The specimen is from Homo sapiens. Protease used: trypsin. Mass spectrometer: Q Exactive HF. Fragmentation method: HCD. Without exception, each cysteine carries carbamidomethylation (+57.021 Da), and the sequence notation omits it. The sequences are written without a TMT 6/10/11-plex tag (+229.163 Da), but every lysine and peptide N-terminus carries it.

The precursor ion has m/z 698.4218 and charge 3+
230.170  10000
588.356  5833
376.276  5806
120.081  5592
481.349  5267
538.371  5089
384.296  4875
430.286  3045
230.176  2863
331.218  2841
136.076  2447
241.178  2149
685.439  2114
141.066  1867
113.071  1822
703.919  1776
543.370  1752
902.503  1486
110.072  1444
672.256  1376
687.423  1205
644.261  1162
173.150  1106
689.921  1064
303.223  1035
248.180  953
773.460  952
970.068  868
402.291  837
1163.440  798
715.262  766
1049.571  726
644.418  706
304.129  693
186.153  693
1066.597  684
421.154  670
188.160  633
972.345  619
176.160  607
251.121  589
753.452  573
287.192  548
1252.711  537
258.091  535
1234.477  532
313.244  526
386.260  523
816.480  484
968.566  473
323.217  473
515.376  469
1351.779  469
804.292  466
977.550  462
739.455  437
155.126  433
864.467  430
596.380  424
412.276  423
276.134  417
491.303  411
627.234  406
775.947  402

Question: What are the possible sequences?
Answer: TVITEEFKVPDK, very strong

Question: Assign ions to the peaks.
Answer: 120.081 imm(F) | 230.170 tag ion | 303.223 a1 | 331.218 b1 | 376.276 y1 | 402.291 a2 | 412.276 b2-H2O | 430.286 b2 | 491.303 y2 | 515.376 a3 | 543.370 b3 | 588.356 y3 | 596.380 y6^2 | 644.418 b4 | 687.423 y4 | 703.919 b8^2 | 753.452 b9^2 | 773.460 b5 | 775.947 y9^2 | 902.503 b6 | 1049.571 b7

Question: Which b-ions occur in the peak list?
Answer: b1, b2, b3, b4, b5, b6, b7, b8 and b9.

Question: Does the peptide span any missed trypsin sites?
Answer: Yes; the enzyme missed 1, after K8.